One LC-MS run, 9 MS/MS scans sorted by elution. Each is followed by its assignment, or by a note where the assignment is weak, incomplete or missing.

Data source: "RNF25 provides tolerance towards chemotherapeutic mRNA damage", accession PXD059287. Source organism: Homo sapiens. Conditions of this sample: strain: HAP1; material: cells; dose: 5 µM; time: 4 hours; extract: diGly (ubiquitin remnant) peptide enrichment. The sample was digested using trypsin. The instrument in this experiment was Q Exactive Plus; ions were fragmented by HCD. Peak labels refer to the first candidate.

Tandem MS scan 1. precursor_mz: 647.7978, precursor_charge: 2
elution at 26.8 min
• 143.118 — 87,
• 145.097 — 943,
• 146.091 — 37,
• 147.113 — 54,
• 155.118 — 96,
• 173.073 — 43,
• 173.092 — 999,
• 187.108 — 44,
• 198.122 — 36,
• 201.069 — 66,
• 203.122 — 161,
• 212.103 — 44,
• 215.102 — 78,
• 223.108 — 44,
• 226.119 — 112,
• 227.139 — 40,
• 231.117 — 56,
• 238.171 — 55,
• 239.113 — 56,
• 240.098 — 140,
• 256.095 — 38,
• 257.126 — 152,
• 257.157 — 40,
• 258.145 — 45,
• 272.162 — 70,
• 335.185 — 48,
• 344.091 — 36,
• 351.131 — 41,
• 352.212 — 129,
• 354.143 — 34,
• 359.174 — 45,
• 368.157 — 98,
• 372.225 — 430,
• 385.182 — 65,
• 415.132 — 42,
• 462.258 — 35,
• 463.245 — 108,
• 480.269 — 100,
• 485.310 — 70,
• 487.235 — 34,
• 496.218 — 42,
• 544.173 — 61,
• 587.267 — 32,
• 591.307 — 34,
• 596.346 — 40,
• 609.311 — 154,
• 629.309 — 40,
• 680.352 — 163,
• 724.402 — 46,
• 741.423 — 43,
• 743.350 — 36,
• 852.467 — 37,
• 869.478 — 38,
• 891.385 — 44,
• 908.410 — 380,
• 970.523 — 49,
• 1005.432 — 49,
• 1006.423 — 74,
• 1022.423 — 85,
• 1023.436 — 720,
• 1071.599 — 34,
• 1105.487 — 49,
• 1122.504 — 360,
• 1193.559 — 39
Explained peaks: 145.097 [a2]; 173.092 [b2]; 187.108 [internal VD-CO]; 215.102 [internal VD]; 238.171 [y2]; 272.162 [b3]; 335.185 [y3-NH3]; 344.091 [internal DC[+125.0477]]; 352.212 [y3]; 415.132 [internal DC[+125.0477]A]; 462.258 [y4-H2O]; 463.245 [y4-NH3]; 480.269 [y4]; 544.173 [internal DC[+125.0477]AE]; 591.307 [y5-H2O]; 609.311 [y5]; 680.352 [y6]; 891.385 [y7-NH3]; 908.410 [y7]; 1005.432 [y8-H2O]; 1006.423 [y8-NH3]; 1023.436 [y8]; 1105.487 [y9-NH3]; 1122.504 [y9]; 1193.559 [y10]
Candidate: TAVDC[+125.0477]AEQNSK[+4.0251] (prob. 0.90)
Protein: Ankyrin repeat domain-containing protein 27 (ANKRD27, Q96NW4)

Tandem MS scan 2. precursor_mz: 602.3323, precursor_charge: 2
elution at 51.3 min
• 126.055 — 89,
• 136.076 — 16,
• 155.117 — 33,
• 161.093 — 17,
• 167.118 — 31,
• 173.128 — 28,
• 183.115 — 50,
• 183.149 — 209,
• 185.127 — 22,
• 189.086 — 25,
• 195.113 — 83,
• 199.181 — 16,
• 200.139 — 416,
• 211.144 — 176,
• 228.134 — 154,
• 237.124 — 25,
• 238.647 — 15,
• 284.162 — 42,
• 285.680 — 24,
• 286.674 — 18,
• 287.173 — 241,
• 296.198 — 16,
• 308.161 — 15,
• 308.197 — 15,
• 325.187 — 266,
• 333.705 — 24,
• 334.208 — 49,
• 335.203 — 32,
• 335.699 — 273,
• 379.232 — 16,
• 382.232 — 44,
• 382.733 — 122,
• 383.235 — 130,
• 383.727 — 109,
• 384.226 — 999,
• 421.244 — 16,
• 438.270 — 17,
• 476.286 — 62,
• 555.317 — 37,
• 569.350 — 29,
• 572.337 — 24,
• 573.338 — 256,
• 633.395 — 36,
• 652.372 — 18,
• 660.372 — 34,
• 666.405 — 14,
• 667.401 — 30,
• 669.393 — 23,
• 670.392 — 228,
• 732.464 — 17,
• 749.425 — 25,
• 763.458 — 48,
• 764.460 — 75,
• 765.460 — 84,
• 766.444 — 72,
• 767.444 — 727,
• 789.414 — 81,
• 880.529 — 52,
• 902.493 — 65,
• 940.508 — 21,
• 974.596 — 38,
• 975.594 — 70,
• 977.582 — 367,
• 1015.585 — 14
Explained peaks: 136.076 [imm. Y]; 161.093 [a2]; 167.118 [y1-H2O]; 185.127 [y1]; 189.086 [b2]; 284.162 [b3-H2O]; 660.372 [y5]; 789.414 [y6]; 902.493 [y7]; 1015.585 [y8]
Candidate: TSIIEAQYLR(+10) (prob. 0.45)

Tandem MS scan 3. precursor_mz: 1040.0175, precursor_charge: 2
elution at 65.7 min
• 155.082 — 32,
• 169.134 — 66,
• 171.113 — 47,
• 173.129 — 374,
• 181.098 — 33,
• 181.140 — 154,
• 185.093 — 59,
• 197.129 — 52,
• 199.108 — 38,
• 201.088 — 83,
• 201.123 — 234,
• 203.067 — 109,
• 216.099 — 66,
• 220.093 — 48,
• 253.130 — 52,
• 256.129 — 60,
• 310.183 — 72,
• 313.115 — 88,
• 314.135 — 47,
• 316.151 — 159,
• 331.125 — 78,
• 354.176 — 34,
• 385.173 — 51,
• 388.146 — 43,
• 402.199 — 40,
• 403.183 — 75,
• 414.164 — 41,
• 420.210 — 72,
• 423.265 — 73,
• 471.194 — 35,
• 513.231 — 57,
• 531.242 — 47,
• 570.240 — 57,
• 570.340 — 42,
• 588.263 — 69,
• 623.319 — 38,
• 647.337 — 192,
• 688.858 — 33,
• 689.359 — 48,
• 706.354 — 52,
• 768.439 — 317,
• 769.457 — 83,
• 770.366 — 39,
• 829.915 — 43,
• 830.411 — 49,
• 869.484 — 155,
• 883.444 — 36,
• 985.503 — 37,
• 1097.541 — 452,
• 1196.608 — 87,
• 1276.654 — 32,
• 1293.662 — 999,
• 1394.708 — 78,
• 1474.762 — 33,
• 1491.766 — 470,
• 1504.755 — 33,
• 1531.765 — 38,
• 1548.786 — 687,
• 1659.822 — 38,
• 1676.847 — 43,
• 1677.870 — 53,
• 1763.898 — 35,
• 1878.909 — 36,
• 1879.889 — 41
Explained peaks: 155.082 [internal GP]; 169.134 [internal PV-CO]; 171.113 [internal PT-CO]; 173.129 [a2]; 181.098 [internal PT-H2O]; 181.140 [y1]; 197.129 [internal PV]; 199.108 [internal PT]; 201.123 [b2]; 203.067 [internal DS]; 216.099 [internal SQ]; 256.129 [internal GPT]; 310.183 [y2]; 313.115 [internal DSQ-H2O]; 316.151 [b3]; 331.125 [internal DSQ]; 385.173 [b4-H2O]; 388.146 [internal DSQG]; 403.183 [b4]; 423.265 [y3]; 513.231 [b5-H2O]; 531.242 [b5]; 570.340 [y4]; 588.263 [b6]; 647.337 [y10++]; 688.858 [y11-H2O++]; 689.359 [y11-H2O++ iso1]; 768.439 [y6]; 829.915 [y14-H2O++]; 830.411 [y14-NH3++]; 869.484 [y7]; 1097.541 [y8]; 1196.608 [y9]; 1293.662 [y10]; 1394.708 [y11]; 1491.766 [y12]; 1531.765 [y13-NH3]; 1548.786 [y13]; 1659.822 [y14-NH3]; 1676.847 [y14]; 1878.909 [y16]
Candidate: TVDSQGPTPVC[+125.0477]TPTFLER[+6.0201] (prob. 0.90)
Protein: MKI67 FHA domain-interacting nucleolar phosphoprotein (NIFK, Q9BYG3)

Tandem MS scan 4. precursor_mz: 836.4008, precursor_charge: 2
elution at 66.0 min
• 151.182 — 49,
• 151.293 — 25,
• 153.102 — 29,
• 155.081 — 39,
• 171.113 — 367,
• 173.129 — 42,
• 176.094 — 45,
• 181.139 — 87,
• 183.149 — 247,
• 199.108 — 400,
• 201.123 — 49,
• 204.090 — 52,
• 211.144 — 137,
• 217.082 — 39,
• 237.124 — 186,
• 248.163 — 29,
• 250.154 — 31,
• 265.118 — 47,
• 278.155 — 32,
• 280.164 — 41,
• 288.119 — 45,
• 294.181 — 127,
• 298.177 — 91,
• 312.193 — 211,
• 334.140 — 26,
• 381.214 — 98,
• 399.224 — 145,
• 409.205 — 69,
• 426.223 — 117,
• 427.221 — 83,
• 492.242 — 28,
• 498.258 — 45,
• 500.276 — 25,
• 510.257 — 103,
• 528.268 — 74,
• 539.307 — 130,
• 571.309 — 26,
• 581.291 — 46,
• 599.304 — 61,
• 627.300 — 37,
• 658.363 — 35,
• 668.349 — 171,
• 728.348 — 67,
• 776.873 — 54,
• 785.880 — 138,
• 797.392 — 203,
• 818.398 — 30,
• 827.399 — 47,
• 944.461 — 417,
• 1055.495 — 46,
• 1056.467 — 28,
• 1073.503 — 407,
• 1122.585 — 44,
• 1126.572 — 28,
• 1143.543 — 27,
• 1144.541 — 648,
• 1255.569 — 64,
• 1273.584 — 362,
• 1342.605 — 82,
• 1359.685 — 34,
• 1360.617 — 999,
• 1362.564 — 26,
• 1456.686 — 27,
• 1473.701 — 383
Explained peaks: 171.113 [a2]; 173.129 [internal LS-CO]; 181.139 [y1]; 183.149 [internal PL-CO]; 199.108 [b2]; 201.123 [internal LS]; 211.144 [internal PL]; 217.082 [internal SE]; 278.155 [y2-NH3]; 280.164 [internal PLS-H2O]; 288.119 [internal SEA]; 294.181 [b3-H2O]; 298.177 [internal PLS]; 312.193 [b3]; 381.214 [b4-H2O]; 399.224 [b4]; 426.223 [y3]; 427.221 [internal PLSE]; 498.258 [internal PLSEA]; 510.257 [b5-H2O]; 528.268 [b5]; 539.307 [y4]; 571.309 [a6]; 581.291 [b6-H2O]; 599.304 [b6]; 627.300 [internal PLSEAE]; 668.349 [y5]; 728.348 [b7]; 776.873 [y13-H2O++]; 785.880 [y13++]; 797.392 [y6]; 827.399 [prec-H2O++]; 944.461 [y7]; 1055.495 [y8-H2O]; 1073.503 [y8]; 1144.541 [y9]; 1255.569 [y10-H2O]; 1273.584 [y10]; 1342.605 [y11-H2O]; 1360.617 [y11]; 1456.686 [y12-NH3]; 1473.701 [y12]
Candidate: TPLSEAEFEEIMNR(+6) (prob. 0.99)
Explained intensity: 88%; Bond coverage: 12 of 13; Protein: Cleavage and polyadenylation specificity factor subunit 6 (CPSF6, Q16630)

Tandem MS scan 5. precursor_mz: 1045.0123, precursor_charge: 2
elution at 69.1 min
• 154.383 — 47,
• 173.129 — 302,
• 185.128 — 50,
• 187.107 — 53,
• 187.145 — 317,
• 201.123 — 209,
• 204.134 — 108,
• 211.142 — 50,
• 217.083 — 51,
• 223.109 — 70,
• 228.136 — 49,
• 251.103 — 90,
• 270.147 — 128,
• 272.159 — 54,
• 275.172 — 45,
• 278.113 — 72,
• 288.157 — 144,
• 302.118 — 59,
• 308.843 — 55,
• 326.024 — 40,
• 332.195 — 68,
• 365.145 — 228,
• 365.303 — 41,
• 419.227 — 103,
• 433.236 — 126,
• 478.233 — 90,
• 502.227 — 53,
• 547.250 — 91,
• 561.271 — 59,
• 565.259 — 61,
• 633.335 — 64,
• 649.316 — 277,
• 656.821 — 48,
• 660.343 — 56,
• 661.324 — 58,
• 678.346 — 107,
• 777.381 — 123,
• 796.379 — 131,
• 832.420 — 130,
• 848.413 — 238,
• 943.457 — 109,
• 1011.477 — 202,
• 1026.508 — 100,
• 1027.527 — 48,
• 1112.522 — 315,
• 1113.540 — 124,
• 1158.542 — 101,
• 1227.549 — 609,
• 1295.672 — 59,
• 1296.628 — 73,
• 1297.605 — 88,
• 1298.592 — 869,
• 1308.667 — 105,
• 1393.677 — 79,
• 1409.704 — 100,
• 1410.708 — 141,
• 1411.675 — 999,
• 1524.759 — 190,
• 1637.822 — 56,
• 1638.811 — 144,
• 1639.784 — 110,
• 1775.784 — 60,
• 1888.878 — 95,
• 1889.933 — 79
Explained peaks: 173.129 [a2]; 185.128 [y1]; 187.107 [internal VS]; 201.123 [b2]; 217.083 [internal DT]; 223.109 [internal SY-CO]; 228.136 [internal NI]; 251.103 [internal SY]; 270.147 [b3-H2O]; 272.159 [y2]; 278.113 [internal YN]; 288.157 [b3]; 365.145 [internal SYN]; 419.227 [y3]; 478.233 [internal SYNI]; 547.250 [b5-H2O]; 565.259 [b5]; 649.316 [y5]; 660.343 [b6-H2O]; 661.324 [b6-NH3]; 678.346 [b6]; 777.381 [y6]; 848.413 [y7]; 1011.477 [y8]; 1112.522 [y9]; 1227.549 [y10]; 1298.592 [y11]; 1393.677 [y12-H2O]; 1411.675 [y12]; 1524.759 [y13]; 1638.811 [y14]; 1888.878 [y16]
Candidate: TVSYNILADTYAQTEFSR(+10) (prob. 0.99)
Explained intensity: 69%; Bond coverage: 15 of 17; Protein: 2',5'-phosphodiesterase 12 (PDE12, Q6L8Q7)

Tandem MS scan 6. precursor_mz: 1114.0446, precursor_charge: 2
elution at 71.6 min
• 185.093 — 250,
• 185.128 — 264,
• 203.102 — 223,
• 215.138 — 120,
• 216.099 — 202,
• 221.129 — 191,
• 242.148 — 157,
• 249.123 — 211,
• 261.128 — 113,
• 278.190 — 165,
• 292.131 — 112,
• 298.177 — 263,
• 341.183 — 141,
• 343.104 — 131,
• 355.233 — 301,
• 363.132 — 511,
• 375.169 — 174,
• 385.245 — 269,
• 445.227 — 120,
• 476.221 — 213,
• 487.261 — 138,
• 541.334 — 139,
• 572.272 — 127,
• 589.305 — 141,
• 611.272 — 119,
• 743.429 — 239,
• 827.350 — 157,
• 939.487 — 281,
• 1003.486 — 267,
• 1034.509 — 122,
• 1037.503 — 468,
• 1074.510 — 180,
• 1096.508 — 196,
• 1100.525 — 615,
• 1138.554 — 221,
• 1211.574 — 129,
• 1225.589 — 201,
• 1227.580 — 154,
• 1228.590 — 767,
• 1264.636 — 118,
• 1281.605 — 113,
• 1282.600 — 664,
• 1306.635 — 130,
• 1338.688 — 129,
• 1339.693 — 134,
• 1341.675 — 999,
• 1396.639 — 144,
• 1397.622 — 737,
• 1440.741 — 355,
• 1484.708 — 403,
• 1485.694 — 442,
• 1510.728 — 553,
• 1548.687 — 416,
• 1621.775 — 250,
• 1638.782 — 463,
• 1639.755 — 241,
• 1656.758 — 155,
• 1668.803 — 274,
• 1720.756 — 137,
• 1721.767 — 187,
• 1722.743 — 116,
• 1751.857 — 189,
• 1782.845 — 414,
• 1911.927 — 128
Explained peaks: 185.128 [y1]; 216.099 [b2]; 242.148 [y2]; 355.233 [y3]; 363.132 [b3]; 375.169 [internal NM[+15.9949]L]; 476.221 [b4]; 572.272 [b5-NH3]; 589.305 [b5]; 827.350 [y6]; 1037.503 [y8]; 1138.554 [y9]; 1225.589 [y10]; 1282.600 [y11]; 1397.622 [y12]; 1510.728 [y13]; 1638.782 [y14]; 1751.857 [y15]
Candidate: TNM[+15.9949]LLQLDGSTPIC[+125.0477]EDIGR[+10.0083] (prob. 0.90)
Protein: Mitochondrial-processing peptidase subunit beta (PMPCB, O75439)

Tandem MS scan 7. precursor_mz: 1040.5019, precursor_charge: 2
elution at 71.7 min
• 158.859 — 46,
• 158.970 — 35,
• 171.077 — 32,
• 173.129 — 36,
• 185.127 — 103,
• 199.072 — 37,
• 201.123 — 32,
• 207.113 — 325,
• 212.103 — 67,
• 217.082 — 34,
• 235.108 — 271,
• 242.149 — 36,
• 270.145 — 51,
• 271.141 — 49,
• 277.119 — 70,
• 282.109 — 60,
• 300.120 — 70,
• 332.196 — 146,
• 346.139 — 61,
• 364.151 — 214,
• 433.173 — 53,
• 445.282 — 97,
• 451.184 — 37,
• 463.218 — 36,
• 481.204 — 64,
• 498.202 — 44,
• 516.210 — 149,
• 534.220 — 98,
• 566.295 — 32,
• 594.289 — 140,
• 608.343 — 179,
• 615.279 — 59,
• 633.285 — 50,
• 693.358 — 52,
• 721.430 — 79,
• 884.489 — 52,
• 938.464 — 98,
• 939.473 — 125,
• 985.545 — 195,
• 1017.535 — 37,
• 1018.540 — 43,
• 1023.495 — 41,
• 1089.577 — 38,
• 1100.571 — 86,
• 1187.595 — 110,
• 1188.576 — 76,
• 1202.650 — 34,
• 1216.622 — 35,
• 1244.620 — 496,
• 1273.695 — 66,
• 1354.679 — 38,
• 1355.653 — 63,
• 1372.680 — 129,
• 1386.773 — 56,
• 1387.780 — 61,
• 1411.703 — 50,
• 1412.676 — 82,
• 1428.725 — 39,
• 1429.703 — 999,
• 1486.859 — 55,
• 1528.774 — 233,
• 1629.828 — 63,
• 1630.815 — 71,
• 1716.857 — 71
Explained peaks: 173.129 [internal TV-CO]; 185.127 [y1]; 199.072 [internal ES-H2O]; 201.123 [internal TV]; 207.113 [a2]; 217.082 [internal ES]; 235.108 [b2]; 277.119 [internal FE]; 332.196 [y2]; 346.139 [b3-H2O]; 364.151 [b3]; 433.173 [b4-H2O]; 445.282 [y3]; 451.184 [b4]; 534.220 [b5-H2O]; 608.343 [y4]; 633.285 [b6-H2O]; 721.430 [y5]; 884.489 [y6]; 985.545 [y7]; 1100.571 [y8]; 1187.595 [y9]; 1244.620 [y10]; 1354.679 [y11-H2O]; 1355.653 [y11-NH3]; 1372.680 [y11]; 1411.703 [y12-H2O]; 1412.676 [y12-NH3]; 1429.703 [y12]; 1528.774 [y13]; 1629.828 [y14]; 1716.857 [y15]
Candidate: SFESTVGQGSDTYIYIFR(+10) (prob. 0.99)
Explained intensity: 71%; Bond coverage: 16 of 17; Protein: Cation-dependent mannose-6-phosphate receptor (M6PR, P20645)

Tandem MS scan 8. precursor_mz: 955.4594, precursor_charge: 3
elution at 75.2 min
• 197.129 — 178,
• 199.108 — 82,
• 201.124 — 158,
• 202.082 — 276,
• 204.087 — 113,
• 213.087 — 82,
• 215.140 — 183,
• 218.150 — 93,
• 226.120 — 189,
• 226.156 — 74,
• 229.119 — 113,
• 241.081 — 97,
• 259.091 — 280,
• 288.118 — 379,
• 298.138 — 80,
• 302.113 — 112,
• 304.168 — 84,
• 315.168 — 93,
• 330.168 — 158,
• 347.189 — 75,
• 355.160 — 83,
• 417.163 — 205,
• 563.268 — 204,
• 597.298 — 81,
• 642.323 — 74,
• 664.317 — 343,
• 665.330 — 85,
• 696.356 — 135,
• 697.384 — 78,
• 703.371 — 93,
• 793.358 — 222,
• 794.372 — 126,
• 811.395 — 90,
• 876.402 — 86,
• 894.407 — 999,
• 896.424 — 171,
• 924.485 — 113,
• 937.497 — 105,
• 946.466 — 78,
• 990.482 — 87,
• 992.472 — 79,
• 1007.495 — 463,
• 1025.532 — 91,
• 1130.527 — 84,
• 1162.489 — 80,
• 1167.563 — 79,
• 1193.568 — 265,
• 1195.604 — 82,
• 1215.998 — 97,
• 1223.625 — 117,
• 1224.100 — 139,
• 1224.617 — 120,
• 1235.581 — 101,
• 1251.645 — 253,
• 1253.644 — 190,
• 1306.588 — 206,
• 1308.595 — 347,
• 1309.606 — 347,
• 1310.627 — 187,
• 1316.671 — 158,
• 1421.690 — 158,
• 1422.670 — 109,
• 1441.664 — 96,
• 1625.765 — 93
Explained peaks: 197.129 [internal LT-H2O]; 201.124 [y2-NH3]; 215.140 [internal LT]; 218.150 [y2]; 226.120 [internal PQ]; 229.119 [internal DL]; 241.081 [internal EE-H2O]; 259.091 [internal EE]; 288.118 [b3]; 302.113 [internal DW]; 330.168 [y3-NH3]; 347.189 [y3]; 355.160 [internal EPQ]; 417.163 [b4]; 563.268 [y5]; 597.298 [y10++]; 664.317 [y6]; 793.358 [y7]; 811.395 [internal PQEK(gg)VD]; 876.402 [y8-H2O]; 894.407 [y8]; 1007.495 [y9]; 1193.568 [y10]; 1308.595 [y11]; 1309.606 [y11 iso1]; 1421.690 [y12]; 1441.664 [b12]
Candidate: SAEEPQEK(gg)VDLTLDWLTETSEEAK via the M+2 peak (prob. 0.98)
Explained intensity: 58%; Bond coverage: 12 of 23; Protein: Nuclear autoantigenic sperm protein (NASP, P49321)

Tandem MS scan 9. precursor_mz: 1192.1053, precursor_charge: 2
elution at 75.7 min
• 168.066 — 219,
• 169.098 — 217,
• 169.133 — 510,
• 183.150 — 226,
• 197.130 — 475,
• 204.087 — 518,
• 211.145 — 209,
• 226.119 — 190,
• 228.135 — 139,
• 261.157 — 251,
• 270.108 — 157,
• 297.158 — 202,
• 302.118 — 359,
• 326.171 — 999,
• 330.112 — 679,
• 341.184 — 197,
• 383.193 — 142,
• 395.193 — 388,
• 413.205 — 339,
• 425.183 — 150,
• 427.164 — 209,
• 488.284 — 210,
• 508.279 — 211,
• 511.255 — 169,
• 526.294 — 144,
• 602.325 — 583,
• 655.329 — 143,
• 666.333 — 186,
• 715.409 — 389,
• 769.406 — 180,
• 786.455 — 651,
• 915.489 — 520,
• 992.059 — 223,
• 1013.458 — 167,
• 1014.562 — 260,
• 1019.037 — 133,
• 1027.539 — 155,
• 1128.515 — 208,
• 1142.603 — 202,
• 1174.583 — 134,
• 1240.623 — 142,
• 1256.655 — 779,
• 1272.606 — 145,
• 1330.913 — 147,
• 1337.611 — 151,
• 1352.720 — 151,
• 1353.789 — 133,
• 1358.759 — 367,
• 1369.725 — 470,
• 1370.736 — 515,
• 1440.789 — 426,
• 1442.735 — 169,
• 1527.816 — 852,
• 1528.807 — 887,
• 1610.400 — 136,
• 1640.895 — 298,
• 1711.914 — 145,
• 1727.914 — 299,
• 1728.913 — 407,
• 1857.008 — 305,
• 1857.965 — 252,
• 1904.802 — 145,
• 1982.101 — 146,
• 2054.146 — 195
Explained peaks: 169.133 [internal PV-CO]; 197.130 [internal PV]; 228.135 [internal IN]; 261.157 [y2]; 302.118 [a2]; 326.171 [internal PVE]; 330.112 [b2]; 413.205 [internal PVES]; 425.183 [internal C[+125.0477]PV]; 427.164 [b3]; 488.284 [y4]; 602.325 [y5]; 715.409 [y6]; 769.406 [y7-NH3]; 786.455 [y7]; 915.489 [y8]; 1013.458 [b9]; 1014.562 [y9]; 1142.603 [y10]; 1256.655 [y11]; 1352.720 [y12-NH3]; 1369.725 [y12]; 1370.736 [y12 iso1]; 1440.789 [y13]; 1527.816 [y14]; 1528.807 [y14 iso1]; 1640.895 [y15]; 1727.914 [y16]; 1728.913 [y16 iso1]
Candidate: TC[+125.0477]PVESLSAINQVEALNNLNK via the M+1 peak (prob. 0.90)
Protein: Dual E2 ubiquitin-conjugating enzyme/E3 ubiquitin-protein ligase BIRC6 (BIRC6, Q9NR09)